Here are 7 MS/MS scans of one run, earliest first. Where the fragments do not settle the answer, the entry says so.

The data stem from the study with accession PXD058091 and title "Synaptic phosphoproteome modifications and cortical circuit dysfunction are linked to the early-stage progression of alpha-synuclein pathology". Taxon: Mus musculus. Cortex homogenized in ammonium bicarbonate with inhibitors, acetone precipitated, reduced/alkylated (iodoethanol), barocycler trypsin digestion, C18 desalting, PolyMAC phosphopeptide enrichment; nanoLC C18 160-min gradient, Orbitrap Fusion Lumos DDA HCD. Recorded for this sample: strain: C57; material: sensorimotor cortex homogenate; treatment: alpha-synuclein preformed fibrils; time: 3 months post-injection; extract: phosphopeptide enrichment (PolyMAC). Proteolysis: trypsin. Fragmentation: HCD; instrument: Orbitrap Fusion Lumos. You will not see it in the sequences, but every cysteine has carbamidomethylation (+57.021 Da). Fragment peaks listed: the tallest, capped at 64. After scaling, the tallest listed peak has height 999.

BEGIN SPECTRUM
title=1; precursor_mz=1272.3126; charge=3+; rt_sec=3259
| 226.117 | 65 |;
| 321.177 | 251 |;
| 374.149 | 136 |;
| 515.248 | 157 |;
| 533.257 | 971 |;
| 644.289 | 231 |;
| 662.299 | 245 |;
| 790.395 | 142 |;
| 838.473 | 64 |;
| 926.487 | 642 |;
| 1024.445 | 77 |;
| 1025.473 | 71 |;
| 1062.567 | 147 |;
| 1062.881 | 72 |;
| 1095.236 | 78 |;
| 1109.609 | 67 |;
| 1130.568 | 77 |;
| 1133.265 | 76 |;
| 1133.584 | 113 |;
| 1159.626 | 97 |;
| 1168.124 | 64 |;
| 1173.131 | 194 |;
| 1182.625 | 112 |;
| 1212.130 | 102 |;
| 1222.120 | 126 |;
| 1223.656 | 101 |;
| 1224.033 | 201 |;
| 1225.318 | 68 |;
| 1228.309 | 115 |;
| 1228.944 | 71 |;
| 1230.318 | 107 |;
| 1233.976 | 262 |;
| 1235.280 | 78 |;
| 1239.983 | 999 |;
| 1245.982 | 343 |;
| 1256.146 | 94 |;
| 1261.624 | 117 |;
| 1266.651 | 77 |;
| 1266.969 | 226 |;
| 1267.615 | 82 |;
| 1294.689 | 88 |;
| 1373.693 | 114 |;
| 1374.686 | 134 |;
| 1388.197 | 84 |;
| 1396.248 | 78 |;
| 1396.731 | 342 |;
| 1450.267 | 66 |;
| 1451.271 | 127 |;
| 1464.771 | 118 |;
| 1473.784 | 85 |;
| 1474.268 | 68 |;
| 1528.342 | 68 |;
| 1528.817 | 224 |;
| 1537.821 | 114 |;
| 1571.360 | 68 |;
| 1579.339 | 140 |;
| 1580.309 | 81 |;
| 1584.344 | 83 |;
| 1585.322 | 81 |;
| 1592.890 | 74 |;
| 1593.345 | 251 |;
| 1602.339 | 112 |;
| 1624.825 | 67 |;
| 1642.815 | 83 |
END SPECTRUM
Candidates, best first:
  MNQLLSRT[+79.9663]PALSPQRPLTTQQPQSGTLKEPDSSK - 0.55
  MNQLLSRTPALS[+79.9663]PQRPLTTQQPQSGTLKEPDSSK - 0.15
  MNQLLS[+79.9663]RTPALSPQRPLTTQQPQSGTLKEPDSSK - 0.15
Assignments, taking the likeliest candidate: 321.177 is y3 | 374.149 is b3 | 515.248 is y5-H2O | 533.257 is y5 | 644.289 is y6-H2O | 662.299 is y6 | 790.395 is y7 | 926.487 is b8-H3PO4 | 1130.568 is y11-H2O | 1212.130 is y22++ | 1261.624 is b22-NH3++ | 1294.689 is b12-H3PO4 | 1373.693 is y13 | 1374.686 is y13 iso1

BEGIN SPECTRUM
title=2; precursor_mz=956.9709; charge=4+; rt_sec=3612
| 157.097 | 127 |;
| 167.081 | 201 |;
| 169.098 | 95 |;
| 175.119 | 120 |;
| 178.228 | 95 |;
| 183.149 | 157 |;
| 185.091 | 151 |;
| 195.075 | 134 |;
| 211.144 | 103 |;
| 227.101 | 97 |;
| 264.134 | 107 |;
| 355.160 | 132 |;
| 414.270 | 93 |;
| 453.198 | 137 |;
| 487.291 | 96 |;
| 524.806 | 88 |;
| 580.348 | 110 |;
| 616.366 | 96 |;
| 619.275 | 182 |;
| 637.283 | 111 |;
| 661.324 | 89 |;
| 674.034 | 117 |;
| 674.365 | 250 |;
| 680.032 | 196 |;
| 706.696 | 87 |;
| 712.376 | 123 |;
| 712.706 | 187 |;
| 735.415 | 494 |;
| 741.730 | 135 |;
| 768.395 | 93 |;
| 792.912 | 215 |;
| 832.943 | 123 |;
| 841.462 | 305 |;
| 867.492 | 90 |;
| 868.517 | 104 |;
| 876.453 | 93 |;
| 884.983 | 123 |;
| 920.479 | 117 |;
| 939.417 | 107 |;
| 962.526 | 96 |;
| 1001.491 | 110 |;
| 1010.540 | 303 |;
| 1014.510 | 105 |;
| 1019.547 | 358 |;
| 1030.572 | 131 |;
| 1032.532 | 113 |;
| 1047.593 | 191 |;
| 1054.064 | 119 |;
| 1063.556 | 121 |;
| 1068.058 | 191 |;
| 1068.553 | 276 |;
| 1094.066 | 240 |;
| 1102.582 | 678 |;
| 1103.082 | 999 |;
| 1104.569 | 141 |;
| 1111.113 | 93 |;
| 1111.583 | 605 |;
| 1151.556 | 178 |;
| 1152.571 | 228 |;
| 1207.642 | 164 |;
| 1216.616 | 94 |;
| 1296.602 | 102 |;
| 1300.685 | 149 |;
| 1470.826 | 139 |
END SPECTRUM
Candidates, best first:
  IAKTPS[+79.9663]PPEEPSPLPS[+79.9663]PTASPNHTLAPASPAPVRPR - 0.35
  IAKTPS[+79.9663]PPEEPSPLPSPTAS[+79.9663]PNHTLAPASPAPVRPR - 0.30
  IAKTPS[+79.9663]PPEEPS[+79.9663]PLPSPTASPNHTLAPASPAPVRPR - 0.05
  other - 0.30
Assignments, taking the likeliest candidate: 175.119 is y1 | 414.270 is b4 | 580.348 is b6-H3PO4 | 616.366 is y12++ | 735.415 is y14++ | 1010.540 is y20-NH3++ | 1030.572 is y10-NH3 | 1032.532 is b10-H3PO4 | 1047.593 is y10 | 1216.616 is b12-H3PO4 | 1296.602 is b12-H2O

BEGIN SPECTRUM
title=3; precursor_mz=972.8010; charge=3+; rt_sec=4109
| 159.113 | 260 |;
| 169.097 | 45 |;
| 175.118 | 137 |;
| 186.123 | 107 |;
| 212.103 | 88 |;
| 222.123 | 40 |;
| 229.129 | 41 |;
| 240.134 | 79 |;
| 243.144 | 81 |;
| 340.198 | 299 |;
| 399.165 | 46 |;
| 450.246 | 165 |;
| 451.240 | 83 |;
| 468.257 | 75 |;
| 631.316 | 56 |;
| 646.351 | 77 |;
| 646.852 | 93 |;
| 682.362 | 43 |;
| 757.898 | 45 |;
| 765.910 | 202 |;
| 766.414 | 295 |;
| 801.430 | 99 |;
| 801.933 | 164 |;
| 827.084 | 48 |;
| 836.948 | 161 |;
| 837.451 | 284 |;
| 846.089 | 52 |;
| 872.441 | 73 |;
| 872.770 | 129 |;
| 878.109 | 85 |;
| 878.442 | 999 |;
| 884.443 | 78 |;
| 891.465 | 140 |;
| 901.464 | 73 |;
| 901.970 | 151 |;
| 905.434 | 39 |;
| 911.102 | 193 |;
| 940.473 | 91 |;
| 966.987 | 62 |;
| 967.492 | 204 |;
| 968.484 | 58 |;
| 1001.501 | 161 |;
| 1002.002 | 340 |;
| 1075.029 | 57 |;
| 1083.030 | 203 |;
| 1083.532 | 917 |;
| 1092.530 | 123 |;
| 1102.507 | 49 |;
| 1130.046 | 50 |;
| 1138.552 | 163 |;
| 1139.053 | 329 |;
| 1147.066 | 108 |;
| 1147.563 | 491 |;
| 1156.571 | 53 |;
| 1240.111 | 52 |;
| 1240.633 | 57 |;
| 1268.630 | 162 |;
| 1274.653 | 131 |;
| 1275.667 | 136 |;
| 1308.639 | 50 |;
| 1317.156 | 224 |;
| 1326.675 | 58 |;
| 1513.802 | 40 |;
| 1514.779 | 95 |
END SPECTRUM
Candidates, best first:
  SVPGGKQYS[+79.9663]MEAAPAAPFRPSQGFLSR - 0.90
Modifications: phosphorylation on S9; Matched intensity: 35%; Bond coverage: 8 of 26
Assignments: 159.113 is a2 | 169.097 is b2-H2O | 175.118 is y1 | 646.351 is y11++ | 646.852 is y11++ iso1 | 765.910 is y14++ | 766.414 is y14++ iso1 | 801.430 is y15++ | 801.933 is y15++ iso1 | 836.948 is y16++ | 837.451 is y16++ iso1 | 891.465 is y8 | 901.464 is y17++ | 901.970 is y17++ iso1 | 966.987 is y18++ | 1001.501 is y19-H3PO4++ | 1002.002 is y19-H3PO4++ iso1 | 1083.030 is y20-H3PO4++ | 1147.066 is y21-H3PO4++ | 1274.653 is y11-NH3 | 1275.667 is y11-NH3 iso1 | 1513.802 is y14-NH3

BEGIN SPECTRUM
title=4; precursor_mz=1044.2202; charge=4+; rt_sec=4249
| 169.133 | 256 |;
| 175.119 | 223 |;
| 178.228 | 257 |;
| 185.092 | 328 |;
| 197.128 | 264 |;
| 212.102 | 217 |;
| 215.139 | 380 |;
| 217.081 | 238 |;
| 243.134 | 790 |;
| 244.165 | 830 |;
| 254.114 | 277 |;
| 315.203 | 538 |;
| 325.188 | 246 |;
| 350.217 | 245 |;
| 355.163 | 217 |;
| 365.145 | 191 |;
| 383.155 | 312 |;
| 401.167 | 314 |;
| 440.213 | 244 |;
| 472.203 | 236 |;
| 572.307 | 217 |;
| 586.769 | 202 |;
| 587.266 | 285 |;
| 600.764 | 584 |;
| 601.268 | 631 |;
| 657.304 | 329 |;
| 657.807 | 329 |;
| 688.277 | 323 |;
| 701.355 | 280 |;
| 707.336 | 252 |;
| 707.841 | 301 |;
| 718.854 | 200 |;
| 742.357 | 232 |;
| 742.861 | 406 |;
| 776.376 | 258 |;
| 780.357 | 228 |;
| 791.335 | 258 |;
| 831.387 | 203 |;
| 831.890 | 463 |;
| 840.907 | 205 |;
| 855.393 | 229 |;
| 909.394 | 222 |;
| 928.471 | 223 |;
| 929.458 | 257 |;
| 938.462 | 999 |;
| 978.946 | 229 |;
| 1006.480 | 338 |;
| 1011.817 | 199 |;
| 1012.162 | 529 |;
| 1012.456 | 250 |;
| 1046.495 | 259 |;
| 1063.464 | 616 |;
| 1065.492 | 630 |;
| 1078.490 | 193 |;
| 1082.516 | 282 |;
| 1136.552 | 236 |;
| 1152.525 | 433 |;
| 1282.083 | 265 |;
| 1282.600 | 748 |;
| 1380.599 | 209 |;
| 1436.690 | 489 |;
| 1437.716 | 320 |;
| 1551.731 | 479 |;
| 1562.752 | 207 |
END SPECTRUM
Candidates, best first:
  IELPNS[+79.9663]TSTEVEMTPSSEASEPVQNGNLSHNIEAADAPK - 0.15
  IELPNSTS[+79.9663]TEVEMTPSSEASEPVQNGNLSHNIEAADAPK - 0.15
  IELPNST[+79.9663]STEVEMTPSSEASEPVQNGNLSHNIEAADAPK - 0.10
  IELPNSTST[+79.9663]EVEMTPSSEASEPVQNGNLSHNIEAADAPK - 0.10
  other - 0.50
Assignments, taking the likeliest candidate: 215.139 is a2 | 243.134 is b2 | 244.165 is y2 | 315.203 is y3 | 325.188 is internal LPN | 355.163 is internal ADAP | 401.167 is internal PSSE | 472.203 is internal PSSEA | 572.307 is y6 | 701.355 is y7 | 718.854 is y14++ | 831.387 is y16-NH3++ | 928.471 is y9 | 929.458 is y18-NH3++ | 1282.600 is b12-H3PO4 | 1380.599 is b12 | 1436.690 is y14

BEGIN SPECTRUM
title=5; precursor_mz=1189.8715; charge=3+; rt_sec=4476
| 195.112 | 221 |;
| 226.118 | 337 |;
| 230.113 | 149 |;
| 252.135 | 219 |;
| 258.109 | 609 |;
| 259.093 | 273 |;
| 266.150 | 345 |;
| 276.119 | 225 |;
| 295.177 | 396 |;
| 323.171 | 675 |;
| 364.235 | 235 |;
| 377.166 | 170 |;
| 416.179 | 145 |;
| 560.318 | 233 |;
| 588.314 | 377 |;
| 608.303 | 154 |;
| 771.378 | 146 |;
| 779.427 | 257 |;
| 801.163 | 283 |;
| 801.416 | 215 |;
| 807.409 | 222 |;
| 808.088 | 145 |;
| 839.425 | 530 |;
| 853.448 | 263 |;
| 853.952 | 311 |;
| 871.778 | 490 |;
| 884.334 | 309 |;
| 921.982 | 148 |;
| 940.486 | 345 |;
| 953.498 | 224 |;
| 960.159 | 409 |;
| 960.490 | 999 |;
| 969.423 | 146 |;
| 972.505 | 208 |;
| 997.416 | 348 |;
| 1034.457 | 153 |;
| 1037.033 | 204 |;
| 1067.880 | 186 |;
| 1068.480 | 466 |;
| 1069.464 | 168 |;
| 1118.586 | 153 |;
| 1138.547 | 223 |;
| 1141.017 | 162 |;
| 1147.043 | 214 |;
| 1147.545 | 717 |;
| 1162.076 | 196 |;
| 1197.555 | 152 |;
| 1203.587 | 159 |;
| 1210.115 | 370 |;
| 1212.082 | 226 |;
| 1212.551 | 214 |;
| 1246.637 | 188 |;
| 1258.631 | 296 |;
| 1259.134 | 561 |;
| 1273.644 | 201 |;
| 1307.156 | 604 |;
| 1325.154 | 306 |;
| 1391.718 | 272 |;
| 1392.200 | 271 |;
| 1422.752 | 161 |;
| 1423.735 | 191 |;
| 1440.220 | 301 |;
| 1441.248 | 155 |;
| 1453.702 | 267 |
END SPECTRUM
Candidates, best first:
  LIHEDGIIRPYDRQESEGS[+79.9663]DLLEQEMGTQE - 0.50
  LIHEDGIIRPYDRQES[+79.9663]EGSDLLEQEMGTQE - 0.40
Assignments, taking the likeliest candidate: 258.109 is y2-H2O | 259.093 is y2-NH3 | 276.119 is y2 | 364.235 is b3 | 377.166 is y3 | 416.179 is y4-H2O | 608.303 is b5 | 853.952 is b14++ | 1147.043 is b20-H3PO4++ | 1203.587 is b21-H3PO4++

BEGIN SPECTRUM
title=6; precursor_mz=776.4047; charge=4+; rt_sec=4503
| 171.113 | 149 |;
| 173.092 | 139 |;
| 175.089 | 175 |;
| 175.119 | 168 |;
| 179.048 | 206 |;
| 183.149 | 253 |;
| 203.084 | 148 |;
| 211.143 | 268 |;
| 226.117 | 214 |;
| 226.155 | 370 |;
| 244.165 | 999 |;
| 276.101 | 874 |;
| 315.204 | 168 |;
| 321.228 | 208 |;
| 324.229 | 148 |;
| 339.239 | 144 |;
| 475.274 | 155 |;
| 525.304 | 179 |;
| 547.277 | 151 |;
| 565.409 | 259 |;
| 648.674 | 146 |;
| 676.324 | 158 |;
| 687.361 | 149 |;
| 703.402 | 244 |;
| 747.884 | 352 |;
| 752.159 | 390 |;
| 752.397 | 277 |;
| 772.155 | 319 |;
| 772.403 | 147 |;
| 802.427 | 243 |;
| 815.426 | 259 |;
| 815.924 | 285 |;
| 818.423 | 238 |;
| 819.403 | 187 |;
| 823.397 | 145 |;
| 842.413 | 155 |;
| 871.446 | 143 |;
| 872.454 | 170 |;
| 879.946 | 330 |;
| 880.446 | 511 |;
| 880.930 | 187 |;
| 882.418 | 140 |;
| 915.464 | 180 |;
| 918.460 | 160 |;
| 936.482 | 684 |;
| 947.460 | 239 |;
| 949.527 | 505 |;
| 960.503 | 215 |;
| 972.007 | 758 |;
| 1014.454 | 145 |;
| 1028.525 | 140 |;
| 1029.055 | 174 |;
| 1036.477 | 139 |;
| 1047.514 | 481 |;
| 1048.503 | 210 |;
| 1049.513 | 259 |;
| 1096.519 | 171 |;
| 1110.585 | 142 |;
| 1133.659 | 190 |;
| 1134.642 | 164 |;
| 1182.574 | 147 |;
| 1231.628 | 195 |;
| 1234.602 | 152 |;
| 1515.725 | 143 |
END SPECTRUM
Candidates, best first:
  KPLLLS[+79.9663]ADELALETRPAEKEDTSSLAPK - 0.99
Modifications: phosphorylation on S6; Matched intensity: 54%; Bond coverage: 14 of 27; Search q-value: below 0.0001
Assignments: 183.149 is internal PL-CO | 211.143 is internal PL | 226.155 is b2 | 244.165 is y2 | 315.204 is y3 | 321.228 is b3-H2O | 324.229 is internal PLL | 339.239 is b3 | 475.274 is b9-H3PO4++ | 565.409 is b5 | 703.402 is y7 | 772.155 is prec-NH3++++ | 772.403 is prec-NH3++++ iso1 | 815.426 is y15++ | 815.924 is y15++ iso1 | 818.423 is y8 | 871.446 is y16-NH3++ | 879.946 is y16++ | 880.446 is y16++ iso1 | 918.460 is b8 | 936.482 is y17++ | 947.460 is y9 | 949.527 is b9-H3PO4 | 972.007 is y18++ | 1047.514 is b9 | 1133.659 is b11-H3PO4 | 1231.628 is b11

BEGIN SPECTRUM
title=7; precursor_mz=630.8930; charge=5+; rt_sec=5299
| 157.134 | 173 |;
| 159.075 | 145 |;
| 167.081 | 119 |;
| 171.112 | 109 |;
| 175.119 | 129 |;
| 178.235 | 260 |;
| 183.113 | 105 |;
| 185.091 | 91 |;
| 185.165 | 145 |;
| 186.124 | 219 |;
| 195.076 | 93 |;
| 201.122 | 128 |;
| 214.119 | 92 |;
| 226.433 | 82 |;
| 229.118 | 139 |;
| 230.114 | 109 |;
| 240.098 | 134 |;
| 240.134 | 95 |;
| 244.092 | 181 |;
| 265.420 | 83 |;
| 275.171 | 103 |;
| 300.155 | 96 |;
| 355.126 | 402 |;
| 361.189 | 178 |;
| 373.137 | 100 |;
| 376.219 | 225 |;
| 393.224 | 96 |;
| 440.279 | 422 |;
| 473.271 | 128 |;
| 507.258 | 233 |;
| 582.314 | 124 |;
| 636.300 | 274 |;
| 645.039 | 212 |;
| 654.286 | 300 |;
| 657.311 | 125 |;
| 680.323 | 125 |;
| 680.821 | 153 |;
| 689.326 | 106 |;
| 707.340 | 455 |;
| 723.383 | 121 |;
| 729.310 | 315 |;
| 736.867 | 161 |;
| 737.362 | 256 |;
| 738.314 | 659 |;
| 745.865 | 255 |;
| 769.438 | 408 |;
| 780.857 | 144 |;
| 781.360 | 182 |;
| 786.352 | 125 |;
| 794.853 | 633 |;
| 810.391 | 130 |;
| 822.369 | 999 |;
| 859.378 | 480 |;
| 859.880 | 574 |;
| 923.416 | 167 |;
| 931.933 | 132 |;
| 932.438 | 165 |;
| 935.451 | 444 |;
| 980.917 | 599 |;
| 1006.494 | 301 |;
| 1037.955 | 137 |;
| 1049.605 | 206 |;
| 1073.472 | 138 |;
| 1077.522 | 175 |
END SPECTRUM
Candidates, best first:
  KKSEPSS[+79.9663]PDHGSSAIEQDLAALDAEMTQK - 0.60
  KKSEPS[+79.9663]SPDHGSSAIEQDLAALDAEMTQK - 0.25
  KKSEPSSPDHGS[+79.9663]SAIEQDLAALDAEMTQK - 0.10
Assignments, taking the likeliest candidate: 159.075 is internal SA | 167.081 is internal PS-H2O | 185.091 is internal PS | 201.122 is internal DL-CO | 229.118 is internal DL | 230.114 is internal TQ | 244.092 is internal QD | 275.171 is y2 | 300.155 is internal DLA | 355.126 is internal EQD-H2O | 373.137 is internal EQD | 376.219 is y3 | 473.271 is b4 | 507.258 is y4 | 636.300 is y5 | 654.286 is b18+++ | 689.326 is y6-H2O | 707.340 is y6 | 729.310 is b14-H2O++ | 738.314 is b14++ | 745.865 is b15-H3PO4++ | 786.352 is b15-NH3++ | 794.853 is b15++ | 810.391 is b16-H3PO4++ | 822.369 is y7 | 859.378 is b16++ | 859.880 is b16++ iso1 | 923.416 is b17++ | 931.933 is b18-H3PO4++ | 932.438 is b18-H3PO4++ iso1 | 935.451 is y8 | 980.917 is b18++ | 1006.494 is y9 | 1077.522 is y10